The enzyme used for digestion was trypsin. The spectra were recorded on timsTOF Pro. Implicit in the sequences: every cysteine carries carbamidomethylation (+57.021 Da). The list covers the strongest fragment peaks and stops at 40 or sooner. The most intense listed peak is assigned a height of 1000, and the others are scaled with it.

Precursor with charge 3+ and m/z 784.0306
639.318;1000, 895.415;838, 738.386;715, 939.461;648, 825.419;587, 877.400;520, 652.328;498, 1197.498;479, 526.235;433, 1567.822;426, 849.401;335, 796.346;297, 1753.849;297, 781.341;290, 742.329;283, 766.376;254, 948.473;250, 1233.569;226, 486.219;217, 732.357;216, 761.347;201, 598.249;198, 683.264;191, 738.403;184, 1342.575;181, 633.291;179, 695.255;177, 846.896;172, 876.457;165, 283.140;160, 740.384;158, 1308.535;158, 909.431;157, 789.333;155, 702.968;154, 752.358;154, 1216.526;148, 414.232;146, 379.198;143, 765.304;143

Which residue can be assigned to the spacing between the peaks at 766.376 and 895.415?
Gap of 129.039 observed, consistent with residue mass 129.043 for glutamate (E).

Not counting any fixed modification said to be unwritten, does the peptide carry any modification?
Yes. To be listed: oxidation on M16.

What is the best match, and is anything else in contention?
1. VLYFENELQDCNSVLM[+15.9949]MTK - probable, 90%
2. VLYFENELQDCNSVLMM[+15.9949]TK - outside chance, 5%

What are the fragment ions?
379.198 [y3] | 414.232 [int. NSVL] | 486.219 [int. ENEL] | 526.235 [y4] | 639.318 [y5] | 652.328 [b5] | 738.386 [y6] | 766.376 [b6] | 825.419 [y7] | 877.400 [b7-H2O] | 895.415 [b7] | 939.461 [y8] | 1197.498 [y10-NH3] | 1233.569 [b10-H2O] | 1342.575 [y11]